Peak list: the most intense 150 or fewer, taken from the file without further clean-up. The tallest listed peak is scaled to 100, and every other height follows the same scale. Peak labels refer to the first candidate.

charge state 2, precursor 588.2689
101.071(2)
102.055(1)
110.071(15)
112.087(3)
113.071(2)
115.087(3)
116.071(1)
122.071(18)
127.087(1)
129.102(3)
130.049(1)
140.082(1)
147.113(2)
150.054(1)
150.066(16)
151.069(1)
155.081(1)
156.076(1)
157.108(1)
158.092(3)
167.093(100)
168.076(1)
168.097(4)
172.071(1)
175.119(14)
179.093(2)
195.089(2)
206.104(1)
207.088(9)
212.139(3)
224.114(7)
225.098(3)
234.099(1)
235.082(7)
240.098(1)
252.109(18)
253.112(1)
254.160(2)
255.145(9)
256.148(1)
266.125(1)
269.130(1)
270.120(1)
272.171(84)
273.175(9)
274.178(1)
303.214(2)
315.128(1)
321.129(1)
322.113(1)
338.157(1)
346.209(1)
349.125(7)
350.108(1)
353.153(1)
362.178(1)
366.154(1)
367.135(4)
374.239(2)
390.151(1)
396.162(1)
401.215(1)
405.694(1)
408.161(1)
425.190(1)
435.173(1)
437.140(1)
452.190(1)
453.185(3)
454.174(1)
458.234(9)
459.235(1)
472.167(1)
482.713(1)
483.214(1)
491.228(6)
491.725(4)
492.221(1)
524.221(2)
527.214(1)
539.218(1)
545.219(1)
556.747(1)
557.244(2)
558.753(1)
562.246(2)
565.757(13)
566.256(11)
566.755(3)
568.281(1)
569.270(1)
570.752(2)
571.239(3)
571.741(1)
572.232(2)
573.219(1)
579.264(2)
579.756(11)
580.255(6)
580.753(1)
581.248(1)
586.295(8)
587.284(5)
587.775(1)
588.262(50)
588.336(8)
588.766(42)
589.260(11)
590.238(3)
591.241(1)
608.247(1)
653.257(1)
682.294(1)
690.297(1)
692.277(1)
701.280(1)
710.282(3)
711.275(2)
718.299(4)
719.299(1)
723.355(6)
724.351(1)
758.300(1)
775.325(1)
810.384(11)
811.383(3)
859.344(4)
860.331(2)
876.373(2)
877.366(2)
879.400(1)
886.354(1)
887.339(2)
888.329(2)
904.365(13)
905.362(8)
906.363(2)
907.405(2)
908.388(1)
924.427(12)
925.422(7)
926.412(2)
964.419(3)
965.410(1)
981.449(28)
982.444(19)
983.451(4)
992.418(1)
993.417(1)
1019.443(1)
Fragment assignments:
  175.119 y1
  272.171 y2
  401.215 y3
  458.234 y4
  586.295 y5
  723.355 y6
  362.178 y6^2
  810.384 y7
  405.694 y7^2
  924.427 y8
  981.449 y9
  491.228 y9^2
  195.089 b1
  252.109 b2
  366.154 b3
  453.185 b4
  590.238 b5
  718.299 b6
  775.325 b7
  904.365 b8
  157.108 y1-18
  158.092 y1-17
  254.160 y2-18
  255.145 y2-17
  568.281 y5-18
  569.270 y5-17
  907.405 y8-17
  964.419 y9-17
  482.713 y9-17^2
  234.099 b2-18
  349.125 b3-17
  435.173 b4-18
  572.232 b5-18
  573.219 b5-17
  701.280 b6-17
  758.300 b7-17
  886.354 b8-18
  887.339 b8-17
  167.093 a1
  224.114 a2
  338.157 a3
  425.190 a4
  562.246 a5
  876.373 a8
  579.264 prec-18^2
  579.756 prec-17^2
  172.071 internal GN
  207.088 internal SH-18
  225.098 internal SH
  266.125 internal HQ
  315.128 internal QGE
  396.162 internal GNSH
  452.190 internal HQGE
  101.071 immonium Q
  102.055 immonium E
  110.071 immonium H
  112.087 immonium R-17
  168.097 a1 13C
  253.112 b2 13C
  256.148 y2-17 13C
  273.175 y2 13C
  274.178 y2 13C2
  459.235 y4 13C
  491.725 y9^2 13C
  580.255 prec-17^2 13C
  580.753 prec-17^2 13C2
  591.241 b5 13C
  719.299 b6 13C
  811.383 y7 13C
  905.362 b8 13C
  906.363 b8 13C2
  925.422 y8 13C
  982.444 y9 13C
  983.451 y9 13C2
Candidates:
  (cam)-HGNSHQGEPR [likely, 70%]
  H(cam)GNSHQGEPR [unlikely, 20%]
The site of the modification is ambiguous.
Neutral mass: 1174.523 Da

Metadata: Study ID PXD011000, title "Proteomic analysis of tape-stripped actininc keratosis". Sample from Homo sapiens. The peptides result from digestion with trypsin. Spectra were recorded on Q Exactive using HCD fragmentation.